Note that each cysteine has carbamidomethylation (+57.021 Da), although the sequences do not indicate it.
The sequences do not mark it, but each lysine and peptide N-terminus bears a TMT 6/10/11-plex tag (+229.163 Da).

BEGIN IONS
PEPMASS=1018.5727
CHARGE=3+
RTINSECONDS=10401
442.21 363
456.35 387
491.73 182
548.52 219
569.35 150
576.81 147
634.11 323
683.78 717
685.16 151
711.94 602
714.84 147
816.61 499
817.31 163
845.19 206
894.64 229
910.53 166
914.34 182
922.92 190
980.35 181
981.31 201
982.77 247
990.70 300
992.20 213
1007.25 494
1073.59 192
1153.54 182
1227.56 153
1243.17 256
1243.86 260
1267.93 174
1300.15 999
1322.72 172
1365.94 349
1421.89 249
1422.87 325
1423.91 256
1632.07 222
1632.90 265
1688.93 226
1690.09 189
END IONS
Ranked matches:
1. CTHALAVLGNVGPLPDDLAELVLPLAR (very high)
Molecular formula: C134[13C]4H230N35[15N]O39S; Calculated monoisotopic mass: 3052.6946 Da; Precursor error: +0.5 ppm; Protein's organism: Paratrimastix pyriformis; Neutral mass: 3052.696 Da; Order not shown by the fragments: C1-A6, P13-L14, P15-D16, D17-A19, E20-V22, P24-R27
Interpreted peaks: 442.21 -> b6^2, 456.35 -> y4, 491.73 -> y9^2 or b7^2, 548.52 -> b8^2, 569.35 -> y5, 576.81 -> b9^2, 634.11 -> b10^2, 683.78 -> b11^2, 816.61 -> y15^2, 817.31 -> b14^2, 845.19 -> y16^2, 894.64 -> y17^2, 910.53 -> y8, 914.34 -> b16-H2O^2, 922.92 -> b16^2, 980.35 -> y19^2, 982.77 -> b7, 1243.17 -> b22^2, 1300.15 -> b23^2, 1365.94 -> b11, 1421.89 -> y13, 1422.87 -> b12, 1423.91 -> b12+i, 1632.07 -> y15, 1632.90 -> b14, 1688.93 -> y16, 1690.09 -> y16+i

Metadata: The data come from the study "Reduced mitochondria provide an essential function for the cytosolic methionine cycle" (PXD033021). Species sampled: Paratrimastix pyriformis. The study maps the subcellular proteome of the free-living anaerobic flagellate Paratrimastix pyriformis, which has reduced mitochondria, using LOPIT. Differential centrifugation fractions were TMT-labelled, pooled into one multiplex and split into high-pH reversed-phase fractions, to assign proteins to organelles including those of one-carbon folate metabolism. Proteins were cut into peptides with trypsin. Fragmentation by CID; spectra measured on Orbitrap Fusion. Low-resolution MS/MS; allow 0.5 m/z on fragment masses.